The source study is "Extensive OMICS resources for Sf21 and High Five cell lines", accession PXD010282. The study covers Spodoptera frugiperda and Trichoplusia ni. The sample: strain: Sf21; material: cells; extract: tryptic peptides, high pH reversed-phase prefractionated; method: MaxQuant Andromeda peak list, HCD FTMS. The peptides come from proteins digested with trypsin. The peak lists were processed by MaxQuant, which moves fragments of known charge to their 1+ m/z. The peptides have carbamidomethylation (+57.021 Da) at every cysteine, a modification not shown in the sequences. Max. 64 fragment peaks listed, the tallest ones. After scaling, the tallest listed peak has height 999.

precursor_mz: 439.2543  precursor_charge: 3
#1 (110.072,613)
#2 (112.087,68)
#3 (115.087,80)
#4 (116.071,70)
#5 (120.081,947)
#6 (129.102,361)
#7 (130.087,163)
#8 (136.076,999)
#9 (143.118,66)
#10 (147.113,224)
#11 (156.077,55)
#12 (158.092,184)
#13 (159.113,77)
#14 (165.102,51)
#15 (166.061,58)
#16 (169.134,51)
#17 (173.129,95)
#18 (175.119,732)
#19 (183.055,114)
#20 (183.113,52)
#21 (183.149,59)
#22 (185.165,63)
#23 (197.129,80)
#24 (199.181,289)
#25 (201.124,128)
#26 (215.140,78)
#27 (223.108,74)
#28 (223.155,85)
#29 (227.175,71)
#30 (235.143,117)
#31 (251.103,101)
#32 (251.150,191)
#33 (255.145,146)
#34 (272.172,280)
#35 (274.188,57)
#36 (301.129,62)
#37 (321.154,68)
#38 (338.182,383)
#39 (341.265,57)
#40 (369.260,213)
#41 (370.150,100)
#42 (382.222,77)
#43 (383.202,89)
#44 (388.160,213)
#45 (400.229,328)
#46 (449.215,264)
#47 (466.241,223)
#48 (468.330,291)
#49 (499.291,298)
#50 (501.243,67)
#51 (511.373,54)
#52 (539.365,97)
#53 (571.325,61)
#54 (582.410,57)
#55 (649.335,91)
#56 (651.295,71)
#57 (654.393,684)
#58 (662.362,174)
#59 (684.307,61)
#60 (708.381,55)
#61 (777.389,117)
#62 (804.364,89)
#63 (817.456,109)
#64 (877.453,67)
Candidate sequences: {"RVLVADYVQPR": "99%"}
Modifications: none
Molecular formula: C59H98N18O16
Error: +0.2 ppm
Share of listed intensity explained: 50%
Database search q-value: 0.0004
Order not fixed by the main ion series: R1-L3
Fragment annotation: 175.119: y1; 272.172: y2; 400.229: y3; 662.362: y5; 777.389: y6; 369.260: b3; 468.330: b4; 539.365: b5; 654.393: b6; 817.456: b7; 571.325: b10++; 158.092: y1-NH3; 255.145: y2-NH3; 382.222: y3-H2O; 383.202: y3-NH3; 120.081: b2-NH3++; 341.265: a3; 511.373: a5; 112.087: immonium R-NH3; 136.076: immonium Y